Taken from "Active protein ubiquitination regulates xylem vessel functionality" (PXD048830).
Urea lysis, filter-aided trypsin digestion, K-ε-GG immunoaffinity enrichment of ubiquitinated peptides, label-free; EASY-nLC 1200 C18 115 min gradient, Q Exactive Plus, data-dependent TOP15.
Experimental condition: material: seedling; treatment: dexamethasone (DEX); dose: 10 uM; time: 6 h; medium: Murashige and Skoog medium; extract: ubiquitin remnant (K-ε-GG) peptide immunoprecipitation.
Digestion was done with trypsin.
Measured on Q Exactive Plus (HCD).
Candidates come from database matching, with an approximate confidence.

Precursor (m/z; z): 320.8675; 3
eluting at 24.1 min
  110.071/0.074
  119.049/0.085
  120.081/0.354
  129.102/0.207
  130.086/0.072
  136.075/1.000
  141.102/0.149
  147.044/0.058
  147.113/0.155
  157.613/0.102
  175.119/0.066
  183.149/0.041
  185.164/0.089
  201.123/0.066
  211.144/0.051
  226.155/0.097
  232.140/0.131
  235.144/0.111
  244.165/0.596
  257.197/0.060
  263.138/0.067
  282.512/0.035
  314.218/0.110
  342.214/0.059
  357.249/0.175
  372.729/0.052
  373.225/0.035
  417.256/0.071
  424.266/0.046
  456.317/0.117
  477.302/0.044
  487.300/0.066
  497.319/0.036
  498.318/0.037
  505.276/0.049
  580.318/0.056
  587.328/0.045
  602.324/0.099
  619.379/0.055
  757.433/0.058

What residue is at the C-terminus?
K = lysine.

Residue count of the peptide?
7 residues in total.

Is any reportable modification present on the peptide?
Yes, this peptide carries a diglycine remnant of ubiquitin on K1.

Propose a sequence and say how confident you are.
K(+114.04)VYVLPK
Probability correct: 99%

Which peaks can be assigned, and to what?
129.102 (y1-H2O+); 130.086 (y1-NH3+); 136.075 (Imm-Y); 147.113 (y1+); 183.149 (LP-CO internal); 211.144 (LP internal); 226.155 (y2-H2O+); 235.144 (VY-CO internal); 244.165 (y2+); 263.138 (VY internal); 314.218 (a2+); 342.214 (b2+); 357.249 (y3+); 456.317 (y4+); 505.276 (b3+); 619.379 (y5+)

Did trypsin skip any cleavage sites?
No site was missed.

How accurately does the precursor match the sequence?
Calc. m/z 320.8674, error +0.3 ppm.

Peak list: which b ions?
b2 and b3.